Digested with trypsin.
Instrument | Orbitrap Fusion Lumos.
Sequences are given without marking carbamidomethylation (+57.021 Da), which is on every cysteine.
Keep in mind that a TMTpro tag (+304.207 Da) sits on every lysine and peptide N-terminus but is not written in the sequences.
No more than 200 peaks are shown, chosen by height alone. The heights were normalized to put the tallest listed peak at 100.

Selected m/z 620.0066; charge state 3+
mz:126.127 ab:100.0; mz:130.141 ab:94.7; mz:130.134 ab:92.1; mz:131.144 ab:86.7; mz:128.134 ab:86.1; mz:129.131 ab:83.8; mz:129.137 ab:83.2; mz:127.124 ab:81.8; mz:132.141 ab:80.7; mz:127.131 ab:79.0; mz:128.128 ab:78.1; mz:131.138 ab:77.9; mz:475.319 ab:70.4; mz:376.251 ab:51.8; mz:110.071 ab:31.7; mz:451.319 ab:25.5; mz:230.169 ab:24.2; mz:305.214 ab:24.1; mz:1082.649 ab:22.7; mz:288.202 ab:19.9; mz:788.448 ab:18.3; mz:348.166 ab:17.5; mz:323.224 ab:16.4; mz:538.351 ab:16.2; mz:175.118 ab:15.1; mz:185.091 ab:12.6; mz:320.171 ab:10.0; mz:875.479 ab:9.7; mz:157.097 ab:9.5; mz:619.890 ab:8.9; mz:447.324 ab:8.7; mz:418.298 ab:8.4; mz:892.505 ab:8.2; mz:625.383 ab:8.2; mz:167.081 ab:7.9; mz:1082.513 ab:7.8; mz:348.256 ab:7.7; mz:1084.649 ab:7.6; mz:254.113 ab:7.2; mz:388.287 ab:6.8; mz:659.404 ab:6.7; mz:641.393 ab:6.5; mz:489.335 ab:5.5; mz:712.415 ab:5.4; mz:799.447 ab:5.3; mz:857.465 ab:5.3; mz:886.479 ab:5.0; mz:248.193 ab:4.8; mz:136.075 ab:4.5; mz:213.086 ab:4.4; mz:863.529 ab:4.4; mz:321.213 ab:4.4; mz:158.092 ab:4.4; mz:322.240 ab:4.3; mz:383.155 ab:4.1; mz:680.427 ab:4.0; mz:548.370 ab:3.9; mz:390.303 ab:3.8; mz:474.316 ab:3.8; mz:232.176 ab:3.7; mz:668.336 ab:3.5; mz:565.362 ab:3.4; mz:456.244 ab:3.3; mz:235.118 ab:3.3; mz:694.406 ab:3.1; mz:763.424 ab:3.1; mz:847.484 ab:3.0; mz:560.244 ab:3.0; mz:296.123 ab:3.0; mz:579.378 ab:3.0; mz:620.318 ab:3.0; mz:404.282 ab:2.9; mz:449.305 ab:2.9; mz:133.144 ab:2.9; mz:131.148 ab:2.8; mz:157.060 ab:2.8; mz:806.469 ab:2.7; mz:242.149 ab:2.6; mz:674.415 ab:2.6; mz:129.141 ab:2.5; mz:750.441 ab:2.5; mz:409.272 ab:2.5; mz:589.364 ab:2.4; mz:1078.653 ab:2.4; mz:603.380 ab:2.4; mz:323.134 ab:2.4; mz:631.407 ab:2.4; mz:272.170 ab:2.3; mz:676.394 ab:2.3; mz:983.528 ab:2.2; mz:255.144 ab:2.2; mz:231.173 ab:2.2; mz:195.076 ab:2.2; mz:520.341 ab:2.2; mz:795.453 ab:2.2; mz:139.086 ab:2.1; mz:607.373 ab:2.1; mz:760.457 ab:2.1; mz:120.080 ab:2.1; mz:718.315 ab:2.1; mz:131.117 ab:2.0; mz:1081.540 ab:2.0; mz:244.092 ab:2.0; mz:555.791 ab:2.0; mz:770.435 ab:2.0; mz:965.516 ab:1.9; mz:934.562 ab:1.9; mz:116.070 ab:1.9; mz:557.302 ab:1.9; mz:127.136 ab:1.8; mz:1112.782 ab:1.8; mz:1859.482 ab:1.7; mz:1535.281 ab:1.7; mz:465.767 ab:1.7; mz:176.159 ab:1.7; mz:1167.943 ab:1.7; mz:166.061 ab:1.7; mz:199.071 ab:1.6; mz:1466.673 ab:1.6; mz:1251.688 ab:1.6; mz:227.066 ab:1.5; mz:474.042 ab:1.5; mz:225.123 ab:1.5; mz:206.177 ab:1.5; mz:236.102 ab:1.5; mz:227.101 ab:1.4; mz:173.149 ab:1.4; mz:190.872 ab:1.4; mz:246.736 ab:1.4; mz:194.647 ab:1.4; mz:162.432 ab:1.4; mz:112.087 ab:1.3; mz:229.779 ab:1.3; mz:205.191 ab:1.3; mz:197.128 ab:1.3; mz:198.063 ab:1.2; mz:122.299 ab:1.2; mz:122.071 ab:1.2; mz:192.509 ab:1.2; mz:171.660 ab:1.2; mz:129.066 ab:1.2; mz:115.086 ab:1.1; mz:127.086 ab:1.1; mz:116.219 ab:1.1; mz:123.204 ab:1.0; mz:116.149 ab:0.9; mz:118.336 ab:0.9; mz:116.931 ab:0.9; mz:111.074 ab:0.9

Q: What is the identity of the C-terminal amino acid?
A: K, lysine.

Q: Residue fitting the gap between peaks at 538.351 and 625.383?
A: A residue mass of 87.032, that of serine (S), matches the observed gap of 87.032.

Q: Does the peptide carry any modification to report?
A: No, none.

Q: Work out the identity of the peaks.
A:
ion	m/z
reporter ion	126.127
reporter ion	127.124
reporter ion	127.131
reporter ion	127.136
reporter ion	128.128
reporter ion	128.134
reporter ion	129.131
reporter ion	129.137
reporter ion	129.141
reporter ion	130.134
reporter ion	130.141
reporter ion	131.138
reporter ion	131.144
reporter ion	131.148
reporter ion	132.141
reporter ion	133.144
whole tag	305.214
a1+	348.256
b1+	376.251
a2+	447.324
y1+	451.319
b2+	475.319
y2-H2O+	520.341
y2+	538.351
y3-H2O+	607.373
y3+	625.383
a4+	631.407
b4-H2O+	641.393
b4+	659.404
y4-H2O+	694.406
y4+	712.415
a5+	760.457
b5-H2O+	770.435
b5+	788.448
y5+	799.447
a6+	847.484
b6-H2O+	857.465
b6+	875.479
y6+	886.479
y7-H2O+	965.516
y7+	983.528

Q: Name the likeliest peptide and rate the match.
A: AVPSESPSSSSSK, confident, 99%

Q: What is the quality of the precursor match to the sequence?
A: By calculation the m/z is 620.0065, which means an error of +0.2 ppm.

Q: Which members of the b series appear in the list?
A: b1, b2, b4, b5 and b6.

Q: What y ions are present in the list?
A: y1, y2, y3, y4, y5, y6 and y7.